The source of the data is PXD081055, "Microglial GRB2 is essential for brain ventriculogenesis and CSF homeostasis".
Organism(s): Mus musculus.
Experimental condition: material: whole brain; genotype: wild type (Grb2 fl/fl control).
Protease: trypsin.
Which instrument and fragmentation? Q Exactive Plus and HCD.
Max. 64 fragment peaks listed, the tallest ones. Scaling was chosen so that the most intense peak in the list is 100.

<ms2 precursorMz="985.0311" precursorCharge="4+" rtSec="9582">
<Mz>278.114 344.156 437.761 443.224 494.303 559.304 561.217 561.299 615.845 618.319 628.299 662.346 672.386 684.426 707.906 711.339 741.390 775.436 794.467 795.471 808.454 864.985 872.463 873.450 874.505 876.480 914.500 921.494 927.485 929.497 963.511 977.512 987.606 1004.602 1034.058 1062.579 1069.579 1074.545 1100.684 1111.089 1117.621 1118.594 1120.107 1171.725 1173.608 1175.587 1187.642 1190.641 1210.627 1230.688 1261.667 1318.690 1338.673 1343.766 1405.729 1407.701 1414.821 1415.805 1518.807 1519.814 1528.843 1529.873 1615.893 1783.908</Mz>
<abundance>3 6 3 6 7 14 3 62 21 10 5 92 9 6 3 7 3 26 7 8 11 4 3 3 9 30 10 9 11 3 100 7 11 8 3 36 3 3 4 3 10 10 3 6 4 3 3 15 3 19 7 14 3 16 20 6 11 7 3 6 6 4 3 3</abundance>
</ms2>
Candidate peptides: {"NEPVDRPPVLLIANSQNILATYLSGAQVSTITPTSTR": "99%"}
PTMs: none; Molecular formula: C172H286N48O57; Theoretical neutral mass: 3936.0956 Da; Bonds covered: 21 of 36; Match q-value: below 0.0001; Organism: Mus musculus; Observed mass: 3936.095 Da
Assigned peaks: 344.156 -> SGAQ internal; 443.224 -> SQNI internal; 559.304 -> b10(2+); 561.299 -> y5; 615.845 -> b11(2+); 662.346 -> y6; 672.386 -> b12(2+); 707.906 -> b13(2+); 711.339 -> b6; 775.436 -> y7; 808.454 -> b15(2+); 872.463 -> b16(2+); 876.480 -> y8; 927.485 -> y18(2+); 929.497 -> b17(2+); 963.511 -> y9; 977.512 -> b18-17(2+); 1034.058 -> b19-17(2+); 1062.579 -> y10; 1069.579 -> b20-17(2+); 1120.107 -> b21-17(2+); 1173.608 -> y11-17; 1190.641 -> y11; 1230.688 -> b11; 1261.667 -> y12; 1318.690 -> y13; 1343.766 -> b12; 1405.729 -> y14; 1414.821 -> b13; 1518.807 -> y15; 1528.843 -> b14; 1615.893 -> b15